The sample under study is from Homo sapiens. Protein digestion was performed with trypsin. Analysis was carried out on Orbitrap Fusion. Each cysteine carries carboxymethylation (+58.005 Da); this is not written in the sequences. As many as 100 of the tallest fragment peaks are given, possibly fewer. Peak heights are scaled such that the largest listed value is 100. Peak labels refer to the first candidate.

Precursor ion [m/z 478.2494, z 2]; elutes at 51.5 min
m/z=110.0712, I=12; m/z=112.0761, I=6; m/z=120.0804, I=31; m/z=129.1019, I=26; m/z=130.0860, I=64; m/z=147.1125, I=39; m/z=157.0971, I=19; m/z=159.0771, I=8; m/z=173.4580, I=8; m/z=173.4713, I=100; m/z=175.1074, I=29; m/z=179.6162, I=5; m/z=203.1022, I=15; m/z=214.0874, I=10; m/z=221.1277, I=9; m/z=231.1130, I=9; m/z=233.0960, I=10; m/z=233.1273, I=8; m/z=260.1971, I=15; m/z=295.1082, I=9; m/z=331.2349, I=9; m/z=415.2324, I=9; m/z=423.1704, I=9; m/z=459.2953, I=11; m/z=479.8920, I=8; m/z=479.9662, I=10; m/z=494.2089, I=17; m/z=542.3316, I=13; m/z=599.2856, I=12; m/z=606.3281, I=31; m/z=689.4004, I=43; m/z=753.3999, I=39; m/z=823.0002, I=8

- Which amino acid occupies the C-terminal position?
  K, lysine.

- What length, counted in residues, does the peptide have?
  Residue count: 8.

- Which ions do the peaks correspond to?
  immonium F: 120.0804
y1-H2O+: 129.1019
y1-NH3+: 130.0860
y1+: 147.1125
a2+: 175.1074
b2+: 203.1022
y2+: 260.1971
y3+: 331.2349
int. FM[Oxidation]Q: 423.1704
y4+: 459.2953
int. FM[Oxidation]QA: 494.2089
y5-CH4SO+: 542.3316
y5+: 606.3281
y6-CH4SO+: 689.4004
y6+: 753.3999

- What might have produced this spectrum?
  TTFM[Oxidation]QAIK
Estimated confidence: 99%

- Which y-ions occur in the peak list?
  y1, y2, y3, y4, y5 and y6.

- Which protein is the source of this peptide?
  Protein diaphanous homolog 3 (DIAPH3, Q9NSV4), residues 1006 to 1013.